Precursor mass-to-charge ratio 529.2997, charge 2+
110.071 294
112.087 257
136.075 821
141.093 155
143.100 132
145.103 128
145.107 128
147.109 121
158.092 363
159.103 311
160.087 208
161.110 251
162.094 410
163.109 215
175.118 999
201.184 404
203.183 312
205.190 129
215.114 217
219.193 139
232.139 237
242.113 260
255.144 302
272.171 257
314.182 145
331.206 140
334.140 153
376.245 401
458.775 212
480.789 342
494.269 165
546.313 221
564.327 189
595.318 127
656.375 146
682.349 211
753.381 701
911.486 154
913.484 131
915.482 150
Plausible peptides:
  [iTRAQ8plex]-ASTYVGR	0.99
PTMs: an iTRAQ 8-plex tag on the N-terminus
Chemical formula: C39[13C]7H76N13[15N]O14
Share of listed intensity explained: 42%
Cleavages seen: 6 of 6
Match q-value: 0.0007
Protein match: Uncharacterized protein (PTTT1_LOCUS50243, A0A8J9T6D4)
Interpreted peaks:
immonium R-NH3 112.087
immonium Y 136.075
y1-NH3 158.092
y1 175.118
y2-NH3 215.114
y2 232.139
y3-NH3 314.182
y3 331.206
b1 376.245
y4 494.269
b3-H2O 546.313
b3 564.327
y5 595.318
y6 682.349

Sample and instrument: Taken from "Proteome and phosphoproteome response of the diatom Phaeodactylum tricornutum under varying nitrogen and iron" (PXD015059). The sample was prepared from Phaeodactylum tricornutum. The sample: material: cells. Peptides were generated by digestion with trypsin. Analysis was carried out on LTQ Orbitrap Velos.